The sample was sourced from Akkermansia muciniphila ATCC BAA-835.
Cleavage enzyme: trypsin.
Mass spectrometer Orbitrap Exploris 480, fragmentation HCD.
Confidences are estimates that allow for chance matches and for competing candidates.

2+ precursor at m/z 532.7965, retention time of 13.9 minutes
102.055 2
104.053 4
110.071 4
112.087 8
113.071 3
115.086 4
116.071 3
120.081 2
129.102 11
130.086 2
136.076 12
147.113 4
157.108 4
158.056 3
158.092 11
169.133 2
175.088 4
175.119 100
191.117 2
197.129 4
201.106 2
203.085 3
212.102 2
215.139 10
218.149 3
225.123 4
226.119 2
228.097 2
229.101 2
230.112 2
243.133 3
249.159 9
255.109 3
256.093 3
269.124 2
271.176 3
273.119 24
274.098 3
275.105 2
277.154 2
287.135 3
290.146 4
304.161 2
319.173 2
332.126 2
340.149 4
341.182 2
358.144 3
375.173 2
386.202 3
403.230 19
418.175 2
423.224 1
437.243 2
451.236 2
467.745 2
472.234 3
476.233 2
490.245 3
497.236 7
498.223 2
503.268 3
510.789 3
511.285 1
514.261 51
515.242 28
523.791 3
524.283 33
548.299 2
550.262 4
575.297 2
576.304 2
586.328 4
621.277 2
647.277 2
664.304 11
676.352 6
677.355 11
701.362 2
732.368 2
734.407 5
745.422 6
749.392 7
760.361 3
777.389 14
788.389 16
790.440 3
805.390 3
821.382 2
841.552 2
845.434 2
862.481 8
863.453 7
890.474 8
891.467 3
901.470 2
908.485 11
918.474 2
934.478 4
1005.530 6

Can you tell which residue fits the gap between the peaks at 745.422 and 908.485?
The peaks are 163.063 apart, matching tyrosine (Y) with residue mass 163.063.

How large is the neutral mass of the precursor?
Subtract 1.00728 from the m/z and multiply the result by 2: 1063.578 Da.

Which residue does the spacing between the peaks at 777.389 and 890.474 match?
They sit 113.085 apart, and that matches leucine or isoleucine (L/I) (residue mass 113.084).

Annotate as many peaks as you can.
175.119: y1
745.422: y6
908.485: y7
550.262: b4
664.304: b5
777.389: b6
890.474: b7
157.108: y1-H2O
158.092: y1-NH3
271.176: y2-NH3
647.277: b5-NH3
760.361: b6-NH3
749.392: a6
862.481: a7
523.791: precursor-H2O 2+
524.283: precursor-NH3 2+
102.055: Imm-E
112.087: Imm-R-NH3
136.076: Imm-Y

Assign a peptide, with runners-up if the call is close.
{"RYTENIIR": 0.99}